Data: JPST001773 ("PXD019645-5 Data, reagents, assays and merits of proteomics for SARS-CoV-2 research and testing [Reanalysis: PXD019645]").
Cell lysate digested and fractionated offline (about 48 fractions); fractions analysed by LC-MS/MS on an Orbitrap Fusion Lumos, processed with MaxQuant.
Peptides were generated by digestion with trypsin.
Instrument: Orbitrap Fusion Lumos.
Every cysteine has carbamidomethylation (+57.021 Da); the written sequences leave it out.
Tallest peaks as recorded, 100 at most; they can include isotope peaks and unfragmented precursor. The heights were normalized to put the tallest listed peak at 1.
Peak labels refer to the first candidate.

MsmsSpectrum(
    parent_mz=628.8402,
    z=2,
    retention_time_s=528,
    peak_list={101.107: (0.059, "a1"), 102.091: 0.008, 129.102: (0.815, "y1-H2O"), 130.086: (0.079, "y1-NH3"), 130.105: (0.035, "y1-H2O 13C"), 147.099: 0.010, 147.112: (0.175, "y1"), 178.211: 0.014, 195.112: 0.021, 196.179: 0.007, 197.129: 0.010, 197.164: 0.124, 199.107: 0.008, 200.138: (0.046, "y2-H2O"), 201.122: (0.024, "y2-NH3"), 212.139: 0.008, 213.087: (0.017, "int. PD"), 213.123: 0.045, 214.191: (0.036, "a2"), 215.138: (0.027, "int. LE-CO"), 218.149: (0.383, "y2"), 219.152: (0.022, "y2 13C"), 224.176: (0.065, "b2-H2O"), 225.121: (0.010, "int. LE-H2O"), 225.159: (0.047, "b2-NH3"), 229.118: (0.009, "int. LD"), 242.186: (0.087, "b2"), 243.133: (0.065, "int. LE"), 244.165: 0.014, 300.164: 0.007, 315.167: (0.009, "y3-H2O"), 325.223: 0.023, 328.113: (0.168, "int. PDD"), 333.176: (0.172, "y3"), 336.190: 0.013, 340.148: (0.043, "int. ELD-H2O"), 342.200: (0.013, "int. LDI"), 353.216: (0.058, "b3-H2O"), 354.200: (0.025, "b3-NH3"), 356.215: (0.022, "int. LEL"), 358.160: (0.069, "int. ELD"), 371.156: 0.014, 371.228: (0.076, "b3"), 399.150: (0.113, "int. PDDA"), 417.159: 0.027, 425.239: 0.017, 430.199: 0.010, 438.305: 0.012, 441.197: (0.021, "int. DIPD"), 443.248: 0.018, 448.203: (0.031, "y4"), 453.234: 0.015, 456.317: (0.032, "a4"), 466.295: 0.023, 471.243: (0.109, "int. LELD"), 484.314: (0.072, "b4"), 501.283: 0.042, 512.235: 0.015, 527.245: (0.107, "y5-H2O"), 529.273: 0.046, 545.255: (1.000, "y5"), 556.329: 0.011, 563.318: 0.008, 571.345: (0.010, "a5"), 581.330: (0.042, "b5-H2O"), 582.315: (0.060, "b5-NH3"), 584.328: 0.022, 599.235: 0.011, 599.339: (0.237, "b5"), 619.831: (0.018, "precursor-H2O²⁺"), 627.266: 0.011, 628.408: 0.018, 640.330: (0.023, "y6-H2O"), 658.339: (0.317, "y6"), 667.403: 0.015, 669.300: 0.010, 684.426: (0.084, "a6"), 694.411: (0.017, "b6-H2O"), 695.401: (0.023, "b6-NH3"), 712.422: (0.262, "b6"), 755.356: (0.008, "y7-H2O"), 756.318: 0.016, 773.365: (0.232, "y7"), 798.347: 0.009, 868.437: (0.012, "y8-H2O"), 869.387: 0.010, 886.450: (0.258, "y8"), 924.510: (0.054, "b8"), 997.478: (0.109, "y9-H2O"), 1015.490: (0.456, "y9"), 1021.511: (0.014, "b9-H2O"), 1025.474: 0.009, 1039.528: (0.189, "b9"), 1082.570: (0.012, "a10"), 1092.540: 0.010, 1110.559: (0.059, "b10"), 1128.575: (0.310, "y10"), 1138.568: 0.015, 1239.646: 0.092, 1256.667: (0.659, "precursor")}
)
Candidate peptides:
- KLELDIPDDAK	0.99
Mods: none; Theoretical neutral mass: 1255.6660 Da; Precursor mass error: -0.1 ppm; Order taken from the database: none